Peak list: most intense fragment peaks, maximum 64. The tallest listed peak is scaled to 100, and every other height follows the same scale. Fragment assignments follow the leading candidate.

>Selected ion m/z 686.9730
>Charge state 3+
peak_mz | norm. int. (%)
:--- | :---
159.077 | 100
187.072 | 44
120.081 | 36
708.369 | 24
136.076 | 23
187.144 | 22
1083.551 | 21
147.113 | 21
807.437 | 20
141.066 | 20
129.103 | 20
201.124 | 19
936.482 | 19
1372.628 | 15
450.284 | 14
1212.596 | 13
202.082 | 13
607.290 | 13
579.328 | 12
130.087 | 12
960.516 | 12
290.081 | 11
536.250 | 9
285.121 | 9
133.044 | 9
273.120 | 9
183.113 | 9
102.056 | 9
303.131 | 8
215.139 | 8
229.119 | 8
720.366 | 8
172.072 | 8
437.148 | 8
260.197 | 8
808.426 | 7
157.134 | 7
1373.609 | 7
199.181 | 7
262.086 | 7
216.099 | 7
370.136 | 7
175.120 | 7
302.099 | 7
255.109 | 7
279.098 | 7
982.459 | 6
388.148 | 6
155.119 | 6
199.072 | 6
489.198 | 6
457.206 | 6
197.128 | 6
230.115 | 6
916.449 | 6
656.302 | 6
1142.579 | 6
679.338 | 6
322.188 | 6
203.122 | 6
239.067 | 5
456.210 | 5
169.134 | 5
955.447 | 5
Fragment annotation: 102.056 (immonium E) | 120.081 (immonium F) | 129.103 (y1-H2O) | 130.087 (y1-NH3) | 133.044 (immonium C(cam)) | 147.113 (y1) | 159.077 (a2) | 172.072 (internal GN) | 187.072 (b2) | 187.144 (internal TL-CO) | 197.128 (internal TL-H2O) | 201.124 (internal EV-CO) | 215.139 (internal TL) | 216.099 (internal NT) | 229.119 (internal EV) | 255.109 (internal GNT-H2O) | 262.086 (internal C[Carbamidomethyl]E-CO) | 273.120 (internal GNT) | 290.081 (internal C[Carbamidomethyl]E) | 302.099 (b3) | 388.148 (internal DGNT) | 437.148 (internal C[Carbamidomethyl]EF) | 450.284 (y3) | 579.328 (y4) | 708.369 (y5) | 807.437 (y6) | 936.482 (y7) | 1083.551 (y8) | 1212.596 (y9) | 1372.628 (y10)
Leading candidate: DADGNTLC[Carbamidomethyl]EFEVEEFRK
Match probability: 99%
Formula: C87H131N23O33S | Precursor error: -1.4 ppm | Intensity explained: 66% | Protein: 3-isopropylmalate dehydratase (leu-2, Q7RZ87) | Protein positions: 692-708 | Protein's organism: Neurospora crassa | Neutral mass: 2057.897 Da | Order not shown by the fragments: D1-A2, G4-L7, F15-R16

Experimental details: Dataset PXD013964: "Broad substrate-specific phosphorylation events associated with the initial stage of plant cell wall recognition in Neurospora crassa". The sample originates from Neurospora crassa. Conditions of this sample: strain: FGSC 2489; genotype: wild type; medium: Vogel's salts, pre-grown on 2% sucrose; treatment: D-xylose; dose: 2 mM; time: 2 minute. Proteins were cut into peptides with trypsin. Instrument | Q Exactive.